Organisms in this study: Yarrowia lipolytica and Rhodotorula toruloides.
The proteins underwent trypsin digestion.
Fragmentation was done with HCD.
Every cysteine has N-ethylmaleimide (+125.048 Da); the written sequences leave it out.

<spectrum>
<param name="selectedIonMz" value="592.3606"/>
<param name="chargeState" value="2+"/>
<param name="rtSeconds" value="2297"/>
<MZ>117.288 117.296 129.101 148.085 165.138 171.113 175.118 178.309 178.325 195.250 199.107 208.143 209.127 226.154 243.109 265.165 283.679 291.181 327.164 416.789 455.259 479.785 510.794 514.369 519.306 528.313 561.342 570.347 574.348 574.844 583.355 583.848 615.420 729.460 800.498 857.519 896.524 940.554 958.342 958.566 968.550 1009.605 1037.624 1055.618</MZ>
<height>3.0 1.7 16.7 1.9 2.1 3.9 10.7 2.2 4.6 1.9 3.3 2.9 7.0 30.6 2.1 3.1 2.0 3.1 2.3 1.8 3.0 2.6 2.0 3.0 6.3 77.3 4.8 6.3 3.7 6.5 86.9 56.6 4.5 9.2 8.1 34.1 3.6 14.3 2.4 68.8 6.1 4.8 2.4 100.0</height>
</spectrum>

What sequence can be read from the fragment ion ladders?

Precursor at m/z 592.3606 and 2+, hence neutral mass 1182.707 Da.

Start at 19.018 (water plus a proton) and follow the y series from the C-terminus:
y1 175.118: +156.100 = R
y 514.369: +339.251 = a gap that this step does not resolve
y 615.420: +101.051 = T
y 729.460: +114.040 = N
y 800.498: +71.038 = A
y 857.519: +57.021 = G
y 958.566: +101.047 = T
y 1055.618: +97.052 = P
Difference between MH+ and the last y ion: 128.10 = K

In the b series, reading runs from the N-terminus and begins at a proton (1.007):
b2 226.154: +225.147 = a gap that fits K + P (order open)
b 455.259: +229.105 = a gap that fits Q + T (order open)
b 896.524: +441.265 = a gap that this step does not resolve
b 1009.605: +113.081 = L/I
Subtracting water and the last b ion from MH+: 156.10 = R

Given the precursor mass, the b ion at 896.524 and the y ion at 514.369 break bonds that are 226.17 apart: perhaps L/I + L/I

Reading, N- to C-terminus: KPTGANT<226.17>LR (unresolved stretches are given as masses). Read L as L or I.

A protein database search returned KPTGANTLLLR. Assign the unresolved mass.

LL weighs 226.168, for the gap of 226.17.
The peptide's calculated mass is 1182.708 Da.

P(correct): 0.99
Peak identities: 171.113 int. PT-CO | 175.118 y1 | 199.107 int. PT | 208.143 b2-H2O | 209.127 b2-NH3 | 226.154 b2 | 243.109 int. GAN | 327.164 b7-NH3 2+ | 455.259 b5 | 479.785 y9 2+ | 514.369 y4 | 519.306 y10-H2O 2+ | 528.313 y10 2+ | 583.355 parent-H2O 2+ | 583.848 parent-NH3 2+ | 615.420 y5 | 729.460 y6 | 800.498 y7 | 857.519 y8 | 896.524 b9 | 940.554 y9-H2O | 958.566 y9 | 1009.605 b10 | 1037.624 y10-H2O | 1055.618 y10